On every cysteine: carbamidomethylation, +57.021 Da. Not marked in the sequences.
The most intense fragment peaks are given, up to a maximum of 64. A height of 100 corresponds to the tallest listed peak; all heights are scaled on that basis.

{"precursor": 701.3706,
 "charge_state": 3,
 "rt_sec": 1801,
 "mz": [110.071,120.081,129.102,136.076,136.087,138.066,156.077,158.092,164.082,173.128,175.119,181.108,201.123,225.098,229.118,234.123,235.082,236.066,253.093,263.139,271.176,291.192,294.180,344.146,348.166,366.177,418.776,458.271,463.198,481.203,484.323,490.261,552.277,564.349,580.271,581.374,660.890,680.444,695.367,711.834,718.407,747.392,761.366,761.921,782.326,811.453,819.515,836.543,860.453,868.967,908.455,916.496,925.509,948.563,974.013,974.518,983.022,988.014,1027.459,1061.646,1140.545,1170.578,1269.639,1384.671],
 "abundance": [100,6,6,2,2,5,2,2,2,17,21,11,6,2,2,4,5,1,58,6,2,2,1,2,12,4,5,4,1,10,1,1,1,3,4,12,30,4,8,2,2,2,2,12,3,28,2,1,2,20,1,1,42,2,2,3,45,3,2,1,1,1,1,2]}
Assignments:
imm. H	110.071
y(1)-NH3	158.092
y(1)	175.119
internal DL-CO	201.123
a(2)	225.098
internal DL	229.118
b(2)-H2O	235.082
b(2)	253.093
y(2)-NH3	271.176
y(5)++	291.192
internal VPP	294.180
internal DLD	344.146
b(3)-H2O	348.166
b(3)	366.177
y(7)++	418.776
b(4)-H2O	463.198
b(4)	481.203
y(4)	484.323
a(5)	552.277
y(5)-NH3	564.349
b(5)	580.271
y(5)	581.374
y(11)++	660.890
y(6)	680.444
precursor-H2O+++	695.367
b(12)++	711.834
y(12)++	718.407
b(13)++	761.366
y(13)++	761.921
b(7)	782.326
y(14)++	811.453
y(7)-NH3	819.515
y(7)	836.543
y(15)-NH3++	860.453
y(15)++	868.967
y(16)-H2O++	916.496
y(16)++	925.509
y(8)-NH3	948.563
y(17)-H2O++	974.013
y(17)-H2O++ isotope	974.518
y(17)++	983.022
y(9)-NH3	1061.646
Proposed peptides: {"HDLDVSDNQLERVPPVIR": "confident"}
Modified residues: none | Monoisotopic mass: 2101.0916 Da | Precursor mass error: -0.8 ppm | Intensity explained: 85% | Cleavages seen: 12 of 17 | Source protein: Vasorin (VASN, Q6EMK4) | Position in protein: 219-236 | Stretches of unproven order: N8-E11, P15-I17

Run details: The material is from Homo sapiens. The sample: material: urine; clinical group: healthy; extract: protein fraction (ultrafiltration retentate, digested); fraction: fraction 7-9; method: LC-MS/MS, Q Exactive. Fragmentation | HCD.